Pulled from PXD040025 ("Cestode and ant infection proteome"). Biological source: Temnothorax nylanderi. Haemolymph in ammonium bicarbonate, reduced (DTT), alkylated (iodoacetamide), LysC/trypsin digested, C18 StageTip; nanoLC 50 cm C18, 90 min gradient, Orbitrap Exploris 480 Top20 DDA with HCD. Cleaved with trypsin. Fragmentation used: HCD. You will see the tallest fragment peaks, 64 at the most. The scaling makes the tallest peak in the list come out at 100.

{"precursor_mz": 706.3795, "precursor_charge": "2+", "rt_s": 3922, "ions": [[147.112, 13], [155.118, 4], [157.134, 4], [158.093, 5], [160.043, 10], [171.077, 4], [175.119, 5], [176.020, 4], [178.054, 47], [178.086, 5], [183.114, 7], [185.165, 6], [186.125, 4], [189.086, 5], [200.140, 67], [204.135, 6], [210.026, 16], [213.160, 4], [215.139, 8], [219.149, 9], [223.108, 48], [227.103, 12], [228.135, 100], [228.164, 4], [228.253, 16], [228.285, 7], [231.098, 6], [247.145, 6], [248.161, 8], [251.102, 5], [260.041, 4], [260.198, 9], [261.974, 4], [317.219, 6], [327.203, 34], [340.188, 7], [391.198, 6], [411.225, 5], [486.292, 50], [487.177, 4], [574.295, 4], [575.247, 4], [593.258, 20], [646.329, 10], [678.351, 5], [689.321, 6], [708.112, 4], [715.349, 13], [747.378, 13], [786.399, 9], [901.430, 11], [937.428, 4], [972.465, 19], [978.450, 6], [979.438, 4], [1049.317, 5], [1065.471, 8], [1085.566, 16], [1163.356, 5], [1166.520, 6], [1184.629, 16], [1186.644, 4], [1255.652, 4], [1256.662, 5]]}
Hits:
  [+57.0215]-VAVLADANDPEIK (confidence 80%)
Observed mass: 1410.744 Da
Assigned peaks: 147.11: y1 | 185.17: int(VL-CO) | 200.14: a2 | 213.16: int(VL) | 227.10: int(PE) | 228.14: b2 | 260.20: y2 | 327.20: b3 | 340.19: int(PEI) | 486.29: y4 | 786.40: y7 | 901.43: y8 | 972.47: y9 | 1184.63: y11 | 1255.65: y12 | 1256.66: y12 isotope